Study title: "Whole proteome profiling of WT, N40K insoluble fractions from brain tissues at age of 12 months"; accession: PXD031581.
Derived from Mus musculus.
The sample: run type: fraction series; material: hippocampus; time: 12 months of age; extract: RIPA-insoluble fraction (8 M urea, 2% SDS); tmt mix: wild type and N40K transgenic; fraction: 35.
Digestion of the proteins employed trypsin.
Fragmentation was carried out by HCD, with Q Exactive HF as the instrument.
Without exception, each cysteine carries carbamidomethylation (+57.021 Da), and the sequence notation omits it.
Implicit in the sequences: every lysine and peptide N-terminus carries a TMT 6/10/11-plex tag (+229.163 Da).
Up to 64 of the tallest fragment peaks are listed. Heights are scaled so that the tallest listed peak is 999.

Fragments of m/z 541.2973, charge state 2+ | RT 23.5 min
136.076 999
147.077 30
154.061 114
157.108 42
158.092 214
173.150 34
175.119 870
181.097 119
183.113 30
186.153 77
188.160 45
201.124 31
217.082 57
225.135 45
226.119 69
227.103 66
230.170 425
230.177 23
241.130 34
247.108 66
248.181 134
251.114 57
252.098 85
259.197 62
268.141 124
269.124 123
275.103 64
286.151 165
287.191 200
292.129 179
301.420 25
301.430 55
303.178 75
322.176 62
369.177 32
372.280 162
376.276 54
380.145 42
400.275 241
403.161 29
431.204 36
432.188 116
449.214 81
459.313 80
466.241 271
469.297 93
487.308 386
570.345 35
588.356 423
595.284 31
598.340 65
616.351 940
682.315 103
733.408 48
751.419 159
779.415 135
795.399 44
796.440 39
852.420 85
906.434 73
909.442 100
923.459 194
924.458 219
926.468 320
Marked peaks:
175.119 y1 +R
303.178 y2 +Q
466.241 y3 +Y
595.284 y4 +E
682.315 y5 +S
795.399 y6 +L
287.191 b1 +G
400.275 b2 +L
487.308 b3 +S
616.351 b4 +E
779.415 b5 +Y
157.108 y1-H2O
158.092 y1-NH3
286.151 y2-NH3
449.214 y3-NH3
469.297 b3-H2O
598.340 b4-H2O
259.197 a1
372.280 a2
459.313 a3
588.356 a4
751.419 a5
183.113 internal-LS-H2O
201.124 internal-LS
217.082 internal-SE
292.129 internal-YQ
380.145 internal-SEY
136.076 imm(Y)
230.170 cleaved tag
Top candidate: GLSEYQR [confident]
Mods: only the fixed ones
Elemental formula: C44[13C]4H77N12[15N]O15
Precursor error: +3.1 ppm
Share of listed intensity explained: 70%
Protein's organism: Mus musculus